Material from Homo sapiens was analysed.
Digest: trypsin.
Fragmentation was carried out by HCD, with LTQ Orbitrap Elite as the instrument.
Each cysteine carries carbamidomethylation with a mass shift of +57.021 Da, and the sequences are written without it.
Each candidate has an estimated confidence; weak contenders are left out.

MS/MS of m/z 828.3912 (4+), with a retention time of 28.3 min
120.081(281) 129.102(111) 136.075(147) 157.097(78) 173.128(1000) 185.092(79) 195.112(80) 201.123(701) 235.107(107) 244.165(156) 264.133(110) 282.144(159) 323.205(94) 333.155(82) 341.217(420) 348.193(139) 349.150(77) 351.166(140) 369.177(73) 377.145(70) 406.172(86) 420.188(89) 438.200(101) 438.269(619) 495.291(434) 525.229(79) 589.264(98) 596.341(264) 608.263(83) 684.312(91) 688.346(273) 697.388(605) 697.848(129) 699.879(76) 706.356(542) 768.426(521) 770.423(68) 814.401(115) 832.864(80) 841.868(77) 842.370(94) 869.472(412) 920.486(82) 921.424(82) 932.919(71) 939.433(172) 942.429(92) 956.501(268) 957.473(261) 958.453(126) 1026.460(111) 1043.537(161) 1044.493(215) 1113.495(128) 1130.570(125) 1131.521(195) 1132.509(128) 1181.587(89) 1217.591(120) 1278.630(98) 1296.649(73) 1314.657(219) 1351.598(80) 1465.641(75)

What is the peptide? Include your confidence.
{"TVFSNGYSSPSMRPDVSSPPSSSSTATTGPPPK": "99%"}

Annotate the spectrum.
imm(F)	120.08
y1-H2O	129.10
imm(Y)	136.08
int SP-CO	157.10
a2	173.13
int SP	185.09
int PP	195.11
b2	201.12
int FS	235.11
y2	244.17
int SPP-H2O	264.13
int SPP	282.14
y3-H2O	323.21
y3	341.22
b3	348.19
int FSN	349.15
int SSPP	369.18
int FSNG	406.17
y4	438.27
y5	495.29
b6-NH3	589.26
y6	596.34
int PSMRPD	684.31
y7	697.39
y15-NH3++	697.85
y15++	706.36
y8	768.43
y9	869.47
y28+++	921.42
y10	956.50
y11	1043.54
y12	1130.57
y13	1217.59
y14-H2O	1296.65
y14	1314.66

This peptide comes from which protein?
Glucocorticoid receptor (NR3C1, P04150), residues 387 to 419.

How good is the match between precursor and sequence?
Expected m/z 828.3938; deviation -3.1 ppm.

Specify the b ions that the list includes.
b2 and b3.

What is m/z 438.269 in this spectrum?
The peak at m/z 438.269 is assigned to y4, which represents the last 4 residues (PPPK), charge 1+.